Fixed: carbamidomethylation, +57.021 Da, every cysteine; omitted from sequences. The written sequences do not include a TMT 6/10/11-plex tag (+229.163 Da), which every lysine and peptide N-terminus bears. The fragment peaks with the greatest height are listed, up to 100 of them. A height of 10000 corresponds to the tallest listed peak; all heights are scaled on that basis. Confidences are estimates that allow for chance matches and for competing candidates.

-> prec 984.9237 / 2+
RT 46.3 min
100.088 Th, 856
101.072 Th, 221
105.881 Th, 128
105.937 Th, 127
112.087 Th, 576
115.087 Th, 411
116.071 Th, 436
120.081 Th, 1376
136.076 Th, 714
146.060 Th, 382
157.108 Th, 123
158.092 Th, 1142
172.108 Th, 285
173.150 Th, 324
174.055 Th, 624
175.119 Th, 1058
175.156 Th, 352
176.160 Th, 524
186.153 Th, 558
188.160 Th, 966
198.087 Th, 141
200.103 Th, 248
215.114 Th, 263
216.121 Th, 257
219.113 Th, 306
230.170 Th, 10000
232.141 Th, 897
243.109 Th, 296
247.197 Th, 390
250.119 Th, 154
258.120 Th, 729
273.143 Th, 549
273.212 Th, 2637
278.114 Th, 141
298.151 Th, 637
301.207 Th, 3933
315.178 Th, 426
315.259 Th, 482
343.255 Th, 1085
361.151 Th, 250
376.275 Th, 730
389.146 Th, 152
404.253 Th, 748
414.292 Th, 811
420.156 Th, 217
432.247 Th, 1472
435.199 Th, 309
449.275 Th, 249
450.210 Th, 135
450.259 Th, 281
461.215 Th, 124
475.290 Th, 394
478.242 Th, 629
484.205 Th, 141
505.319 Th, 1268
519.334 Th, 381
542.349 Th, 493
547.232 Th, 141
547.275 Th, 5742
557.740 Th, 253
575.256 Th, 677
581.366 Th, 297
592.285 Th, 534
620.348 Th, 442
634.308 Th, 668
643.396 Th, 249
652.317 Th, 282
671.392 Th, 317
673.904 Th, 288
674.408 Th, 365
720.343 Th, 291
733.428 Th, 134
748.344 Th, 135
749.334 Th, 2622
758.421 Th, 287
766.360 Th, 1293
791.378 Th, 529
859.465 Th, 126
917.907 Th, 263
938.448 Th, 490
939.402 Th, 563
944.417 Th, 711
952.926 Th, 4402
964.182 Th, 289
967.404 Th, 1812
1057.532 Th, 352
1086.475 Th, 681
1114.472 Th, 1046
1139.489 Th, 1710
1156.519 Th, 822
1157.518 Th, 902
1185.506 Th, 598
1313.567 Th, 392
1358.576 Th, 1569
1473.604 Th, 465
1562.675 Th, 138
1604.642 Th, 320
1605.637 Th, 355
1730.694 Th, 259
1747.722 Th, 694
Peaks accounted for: 175.119 y1 +R, 232.141 y2 +G, 301.207 b1 +A, 432.247 b2 +M, 547.275 b3 +D, 634.308 b4 +S, 749.334 b5 +D, 967.404 b6 +W(+31.99), 1114.472 b7 +F, 1185.506 b8 +A, 1313.567 b9 +Q, 157.108 y1-H2O, 158.092 y1-NH3, 215.114 y2-NH3, 315.178 y3-CH4SO, 478.242 y4-CH4SO, 592.285 y5-CH4SO, 720.343 y6-CH4SO, 791.378 y7-CH4SO, 938.448 y8-CH4SO, 1156.519 y9-CH4SO, 1358.576 y11-CH4SO, 1473.604 y12-CH4SO, 1604.642 y13-CH4SO, 273.212 a1, 404.253 a2, 1086.475 a7, 1157.518 a8, 952.926 precursor-CH4SO²⁺, 461.215 internal FAQN, 101.072 Imm-Q, 112.087 Imm-R-NH3, 120.081 Imm-F, 136.076 Imm-Y, 230.170 cleaved tag, 1605.637 y13-CH4SO M+1
Top candidate: AMDSDW(+31.99)FAQNYM(+15.99)GR
Match confidence: 0.90
PTMs: dioxidation on W6 and oxidation on M12 | Chemical formula: C81[13C]4H122N21[15N]O28S2 | Bond coverage: 11 of 13 | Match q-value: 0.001 | Protein match: Trifunctional enzyme subunit beta, mitochondrial (Hadhb, Q99JY0) | Protein positions: 393-406 | Measured neutral mass: 1967.833 Da

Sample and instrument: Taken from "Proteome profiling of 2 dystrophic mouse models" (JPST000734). Taxonomy: Mus musculus. Conditions of this sample: strain: C57BL/6 background; material: tibialis anterior muscle; health: mixed: healthy and Duchenne muscular dystrophy models; time: 16 weeks of age; multiplexed genotypes: wild type, mdx, mdx52 (3 mice each); fraction: IEF fraction 22. enzyme=trypsin. MS2 spectra: HCD, acquired on Q Exactive.